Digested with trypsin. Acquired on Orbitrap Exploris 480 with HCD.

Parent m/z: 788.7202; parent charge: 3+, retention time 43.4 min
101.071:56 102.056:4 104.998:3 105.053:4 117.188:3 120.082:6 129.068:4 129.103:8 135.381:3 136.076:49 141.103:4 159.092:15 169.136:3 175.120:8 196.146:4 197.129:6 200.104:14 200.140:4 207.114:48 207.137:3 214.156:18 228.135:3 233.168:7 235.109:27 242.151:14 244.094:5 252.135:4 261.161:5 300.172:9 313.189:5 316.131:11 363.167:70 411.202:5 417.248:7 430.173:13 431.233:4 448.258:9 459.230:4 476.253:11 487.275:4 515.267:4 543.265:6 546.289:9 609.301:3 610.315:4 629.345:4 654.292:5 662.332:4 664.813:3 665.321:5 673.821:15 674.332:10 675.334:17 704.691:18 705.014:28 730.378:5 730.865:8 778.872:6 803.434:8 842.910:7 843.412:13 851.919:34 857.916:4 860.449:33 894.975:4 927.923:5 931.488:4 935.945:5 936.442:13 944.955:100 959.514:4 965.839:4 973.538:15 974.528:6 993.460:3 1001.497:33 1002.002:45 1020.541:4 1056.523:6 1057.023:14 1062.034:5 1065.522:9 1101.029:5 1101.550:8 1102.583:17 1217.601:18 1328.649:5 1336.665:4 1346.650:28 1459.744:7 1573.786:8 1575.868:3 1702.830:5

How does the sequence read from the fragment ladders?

A neutral mass of 2363.139 Da follows from the precursor at m/z 788.7202 with charge 3+.

We read the y series from the C-terminus, starting from water plus a proton (19.018):
y1 175.120: +156.102 = R
y3 417.248: +242.128 = perhaps E + L/I, or K + N (order unknown)
y4 546.289: +129.041 = E
y5 675.334: +129.045 = E
y6 803.434: +128.100 = K
y7 860.449: +57.015 = G
y8 973.538: +113.089 = L/I
y9 1102.583: +129.045 = E
y10 1217.601: +115.018 = D
y11 1346.650: +129.049 = E
y12 1459.744: +113.094 = L/I
y13 1573.786: +114.042 = N
y14 1702.830: +129.044 = E
Last y ion to whole peptide (MH+): 661.32 = residues left unassigned

In the b series, reading runs from the N-terminus and begins at a proton (1.007):
b2 235.109: +234.102 = perhaps A + Y, or F + S, or H + P (order unknown)
b3 363.167: +128.058 = Q
b4 476.253: +113.086 = L/I
b5 662.332: +186.079 = W

From these steps alone: <234.102>QLWENLEDELGKEE<242.128>R. Mass does not tell L from I, so L stands for either.

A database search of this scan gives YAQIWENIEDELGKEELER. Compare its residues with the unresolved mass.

YA accounts for the 234.102 gap (calc. 234.100).
LE accounts for the 242.128 gap (calc. 242.127).
Calculated mass 2363.128 Da; observed 2363.139 Da.

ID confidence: confident, 99%
Labelled peaks: y1 = 175.120, y3 = 417.248, y4 = 546.289, y5 = 675.334, y6 = 803.434, y7 = 860.449, y8 = 973.538, y8^2 = 487.275, y9 = 1102.583, y10 = 1217.601, y10^2 = 609.301, y11 = 1346.650, y11^2 = 673.821, y12 = 1459.744, y12^2 = 730.378, y13 = 1573.786, y14 = 1702.830, y14^2 = 851.919, y15^2 = 944.955, y16^2 = 1001.497, y17^2 = 1065.522, y18^2 = 1101.029, b2 = 235.109, b3 = 363.167, b4 = 476.253, b5 = 662.332, y7-NH3 = 843.412, y11-H2O = 1328.649, y11-H2O^2 = 664.813, y11-NH3^2 = 665.321, y13-NH3^2 = 778.872, y14-H2O^2 = 842.910, y15-H2O^2 = 935.945, y15-NH3^2 = 936.442, y17-H2O^2 = 1056.523, y17-NH3^2 = 1057.023, b4-NH3 = 459.230, a2 = 207.114, a4 = 448.258, int(AQ) = 200.104, int(NI-CO) = 200.140, int(QI-CO) = 214.156, int(NI) = 228.135, int(QI) = 242.151, int(EN) = 244.094, int(IW) = 300.172, int(AQI) = 313.189, int(WE) = 316.131, int(WEN) = 430.173, immonium Q = 101.071, immonium E = 102.056, immonium Y = 136.076, immonium W = 159.092, y16^2 M+1 = 1002.002